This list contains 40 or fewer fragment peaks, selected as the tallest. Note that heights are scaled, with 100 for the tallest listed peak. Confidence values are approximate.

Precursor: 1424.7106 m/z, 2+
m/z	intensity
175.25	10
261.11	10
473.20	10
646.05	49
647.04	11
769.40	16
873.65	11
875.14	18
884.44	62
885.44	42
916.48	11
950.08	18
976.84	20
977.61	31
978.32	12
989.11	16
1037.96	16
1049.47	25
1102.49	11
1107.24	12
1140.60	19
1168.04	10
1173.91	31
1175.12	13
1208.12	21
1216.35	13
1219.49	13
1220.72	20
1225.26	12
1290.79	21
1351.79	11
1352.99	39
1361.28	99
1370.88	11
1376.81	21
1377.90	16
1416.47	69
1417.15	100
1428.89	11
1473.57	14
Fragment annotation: 261.11 [y2 +NK], 1376.81 [y12], 769.40 [b6], 884.44 [b7 +D], 1351.79 [b24^2+], 885.44 [b7 M+1], 1377.90 [y12 M+1]
Likeliest peptide: LQRELEDATETADAMNREVSSLKNK - highly likely, 90%
Modifications: none | Elemental formula: C116H198N36O45S | Theoretical neutral mass: 2847.4032 Da | Precursor error: +1.2 ppm | Explained intensity: 18% | Backbone bonds with an ion: 5 of 24 | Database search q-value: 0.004 | From protein: Myosin-9 (Myh9, Q8VDD5) | Taxon: Mus musculus

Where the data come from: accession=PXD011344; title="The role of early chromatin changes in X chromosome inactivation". organism=Mus musculus. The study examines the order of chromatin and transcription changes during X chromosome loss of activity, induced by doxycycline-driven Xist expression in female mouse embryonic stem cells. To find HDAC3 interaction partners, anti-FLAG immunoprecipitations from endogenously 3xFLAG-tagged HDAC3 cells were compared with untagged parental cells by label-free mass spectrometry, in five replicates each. Recorded for this sample: strain: TX1072 female embryonic stem cell line or derived clone; material: embryonic stem cell nuclear extract; extract: anti-FLAG immunoprecipitation, on-bead digest. Enzyme used for proteolysis: trypsin. The spectra come from Orbitrap Fusion, and fragmentation was by HCD. Fragment masses are of low resolution, good to about 0.5 m/z.